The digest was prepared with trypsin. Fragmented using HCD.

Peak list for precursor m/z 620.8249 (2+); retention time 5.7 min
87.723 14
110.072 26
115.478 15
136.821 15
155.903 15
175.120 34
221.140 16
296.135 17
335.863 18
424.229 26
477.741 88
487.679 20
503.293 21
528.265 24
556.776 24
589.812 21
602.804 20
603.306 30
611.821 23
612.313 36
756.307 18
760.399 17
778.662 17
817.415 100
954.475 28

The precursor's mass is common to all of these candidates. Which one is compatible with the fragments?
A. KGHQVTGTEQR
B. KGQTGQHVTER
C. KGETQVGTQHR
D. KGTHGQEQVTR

It is D, KGTHGQEQVTR.

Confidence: 99%
Peak identities: 110.072 is Imm-H, 175.120 is y1, 296.135 is internal GTH, 424.229 is b4, 477.741 is y8^2+, 503.293 is y4, 528.265 is y9^2+, 556.776 is y10^2+, 611.821 is precursor-H2O^2+, 612.313 is precursor-NH3^2+, 760.399 is y6, 817.415 is y7, 954.475 is y8